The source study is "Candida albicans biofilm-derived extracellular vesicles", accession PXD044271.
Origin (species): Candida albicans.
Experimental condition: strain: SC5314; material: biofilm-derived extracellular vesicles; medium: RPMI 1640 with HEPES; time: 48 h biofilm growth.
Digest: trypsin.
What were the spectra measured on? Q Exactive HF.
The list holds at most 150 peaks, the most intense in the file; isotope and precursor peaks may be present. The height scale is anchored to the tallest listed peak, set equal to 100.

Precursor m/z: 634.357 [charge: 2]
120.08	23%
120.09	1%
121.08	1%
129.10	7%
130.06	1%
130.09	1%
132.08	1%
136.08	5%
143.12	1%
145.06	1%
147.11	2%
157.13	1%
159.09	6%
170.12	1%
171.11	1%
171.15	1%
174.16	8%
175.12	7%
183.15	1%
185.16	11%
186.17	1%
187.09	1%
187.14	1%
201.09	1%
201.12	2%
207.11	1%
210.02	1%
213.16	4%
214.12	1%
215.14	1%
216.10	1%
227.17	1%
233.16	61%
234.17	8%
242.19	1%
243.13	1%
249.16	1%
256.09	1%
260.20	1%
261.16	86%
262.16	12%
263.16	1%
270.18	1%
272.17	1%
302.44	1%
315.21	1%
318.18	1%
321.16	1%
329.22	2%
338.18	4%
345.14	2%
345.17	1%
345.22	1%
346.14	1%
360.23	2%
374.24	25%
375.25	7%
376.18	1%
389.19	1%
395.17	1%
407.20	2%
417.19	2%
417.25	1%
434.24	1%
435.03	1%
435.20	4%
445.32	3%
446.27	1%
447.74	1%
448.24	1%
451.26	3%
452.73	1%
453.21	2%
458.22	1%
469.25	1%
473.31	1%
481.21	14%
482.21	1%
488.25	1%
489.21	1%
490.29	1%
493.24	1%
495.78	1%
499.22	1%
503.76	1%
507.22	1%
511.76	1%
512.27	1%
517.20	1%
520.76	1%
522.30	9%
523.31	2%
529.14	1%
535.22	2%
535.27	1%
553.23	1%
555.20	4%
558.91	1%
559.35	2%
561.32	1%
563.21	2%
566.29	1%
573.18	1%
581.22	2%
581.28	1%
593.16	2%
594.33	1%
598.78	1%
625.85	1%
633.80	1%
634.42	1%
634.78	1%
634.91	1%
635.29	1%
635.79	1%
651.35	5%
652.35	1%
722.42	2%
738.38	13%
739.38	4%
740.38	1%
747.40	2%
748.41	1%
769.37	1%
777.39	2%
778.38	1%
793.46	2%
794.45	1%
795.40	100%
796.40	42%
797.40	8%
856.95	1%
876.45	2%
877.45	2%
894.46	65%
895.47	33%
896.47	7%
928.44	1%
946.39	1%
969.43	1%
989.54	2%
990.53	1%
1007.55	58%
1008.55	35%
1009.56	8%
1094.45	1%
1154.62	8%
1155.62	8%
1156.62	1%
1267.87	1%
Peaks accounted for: 175.12: y1 +R; 338.18: y2 +Y; 451.26: y3 +L; 522.30: y4 +A; 651.35: y5 +E; 738.38: y6 +S; 795.40: y7 +G; 894.46: y8 +V; 447.74: y8^2; 1007.55: y9 +L; 1154.62: y10 +F; 261.16: b2 +IF; 374.24: b3 +L; 473.31: b4 +V; 321.16: y2-NH3; 434.24: y3-NH3; 777.39: y7-H2O; 389.19: y7-H2O^2; 876.45: y8-H2O; 989.54: y9-H2O; 233.16: a2; 445.32: a4; 145.06: internal GS; 185.16: internal LV-CO; 201.09: internal EA; 213.16: internal LV; 270.18: internal LVG; 345.14: internal GSEA; 360.23: internal FLV; 417.25: internal FLVG; 120.08: imm. F; 136.08: imm. Y; 121.08: imm. F isotope; 186.17: internal LV-CO isotope; 234.17: a2 isotope; 262.16: b2 isotope; 263.16: b2 2nd isotope; 375.25: b3 isotope; 448.24: y8^2 isotope; 523.31: y4 isotope; 652.35: y5 isotope; 739.38: y6 isotope; 740.38: y6 2nd isotope; 796.40: y7 isotope; 797.40: y7 2nd isotope; 895.47: y8 isotope; 896.47: y8 2nd isotope; 990.53: y9-H2O isotope; 1008.55: y9 isotope; 1009.56: y9 2nd isotope; 1155.62: y10 isotope; 1156.62: y10 2nd isotope
Shortlist:
  IFLVGSEALYR - 0.99
Mods: none
Molecular formula: C60H94N14O16
Monoisotopic mass: 1266.6972 Da
Share of listed intensity explained: 83%
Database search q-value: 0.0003
Measured neutral mass: 1266.699 Da